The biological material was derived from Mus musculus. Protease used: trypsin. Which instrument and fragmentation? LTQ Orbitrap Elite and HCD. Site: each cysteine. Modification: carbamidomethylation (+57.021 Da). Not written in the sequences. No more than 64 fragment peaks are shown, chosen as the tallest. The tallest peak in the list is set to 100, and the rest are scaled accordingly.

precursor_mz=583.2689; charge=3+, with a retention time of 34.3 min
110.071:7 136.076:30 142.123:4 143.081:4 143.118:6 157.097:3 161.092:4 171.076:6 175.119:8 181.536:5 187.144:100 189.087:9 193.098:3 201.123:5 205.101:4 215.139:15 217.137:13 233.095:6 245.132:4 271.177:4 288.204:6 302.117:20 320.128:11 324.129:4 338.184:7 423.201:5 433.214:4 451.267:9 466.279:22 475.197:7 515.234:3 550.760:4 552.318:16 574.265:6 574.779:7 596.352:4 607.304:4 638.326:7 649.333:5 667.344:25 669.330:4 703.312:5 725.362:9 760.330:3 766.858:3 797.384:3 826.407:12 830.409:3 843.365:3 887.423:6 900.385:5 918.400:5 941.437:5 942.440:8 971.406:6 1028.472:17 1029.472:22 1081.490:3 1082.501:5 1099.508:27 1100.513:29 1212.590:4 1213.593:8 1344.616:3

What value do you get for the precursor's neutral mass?
1746.785 Da, i.e. (m/z − 1.00728) × 3.

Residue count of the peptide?
Residue count: 15.

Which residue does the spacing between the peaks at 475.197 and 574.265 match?
Delta = 99.068; match: valine (V) (residue mass 99.068).

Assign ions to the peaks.
110.071 -> imm(H), 136.076 -> imm(Y), 175.119 -> y1, 271.177 -> y2-NH3, 288.204 -> y2, 320.128 -> b3-H2O, 423.201 -> HVEG internal, 451.267 -> y3, 475.197 -> b4, 552.318 -> y4, 574.265 -> b5, 649.333 -> y5-H2O, 667.344 -> y5, 703.312 -> b6, 760.330 -> b7, 830.409 -> y6, 843.365 -> b8-H2O, 887.423 -> y7, 900.385 -> b9-H2O, 918.400 -> b9, 1028.472 -> y9-NH3, 1029.472 -> y9-NH3 M+1

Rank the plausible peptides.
{"SSYHVEGTGYDTYLR": "firm"}
Probably mixed in: TLSTMIASDTSGDYRK, charge 3, m/z 582.62; its peaks: 215.139 -> b2, 466.279 -> y3, 638.326 -> y5, 725.362 -> y6, 826.407 -> y7, 941.437 -> y8, 1099.508 -> y10, 1212.590 -> y11